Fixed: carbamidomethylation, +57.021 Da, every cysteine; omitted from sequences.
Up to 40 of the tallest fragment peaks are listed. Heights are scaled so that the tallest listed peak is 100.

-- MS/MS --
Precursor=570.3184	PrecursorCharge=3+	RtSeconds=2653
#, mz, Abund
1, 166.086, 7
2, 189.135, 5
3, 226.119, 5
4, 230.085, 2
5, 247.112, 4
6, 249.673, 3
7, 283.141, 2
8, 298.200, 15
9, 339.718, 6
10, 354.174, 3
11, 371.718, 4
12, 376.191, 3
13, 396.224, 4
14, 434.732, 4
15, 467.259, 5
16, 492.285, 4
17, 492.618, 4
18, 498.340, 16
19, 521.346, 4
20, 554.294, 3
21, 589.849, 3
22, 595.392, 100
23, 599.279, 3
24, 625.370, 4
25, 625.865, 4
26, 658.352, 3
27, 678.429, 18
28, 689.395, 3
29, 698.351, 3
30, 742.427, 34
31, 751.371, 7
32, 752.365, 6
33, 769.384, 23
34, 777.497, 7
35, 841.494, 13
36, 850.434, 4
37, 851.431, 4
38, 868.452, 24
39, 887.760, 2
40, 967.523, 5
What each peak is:
y(1)+	189.14
y(4)+	498.34
y(4)++	249.67
y(5)+	595.39
y(5)++	298.20
y(6)+	742.43
y(6)++	371.72
y(7)+	841.49
b(4)+	396.22
b(5)+	467.26
b(6)+	554.29
b(8)+	769.38
b(9)+	868.45
b(10)+	967.52
y(6)-CH4SO+	678.43
y(6)-CH4SO++	339.72
y(7)-CH4SO+	777.50
b(8)-H2O+	751.37
b(9)-H2O+	850.43
b(9)-NH3+	851.43
internal PQ	226.12
internal VM[Oxidation]	247.11
internal GPQ	283.14
internal PQASSQ	599.28
Best match: LGPQASSQVVM[Oxidation]PPLVR[Methyl], almost certain, 99%
Modified residues: oxidation on M11 and methylation on R16; Theoretical neutral mass: 1707.9342 Da; Precursor mass error: -0.5 ppm; Share of listed intensity explained: 84%; Backbone bonds with an ion: 9 of 15; Precursor neutral mass: 1707.933 Da

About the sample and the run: Species of origin: Homo sapiens. The protease used was trypsin. Fragmentation mode: HCD.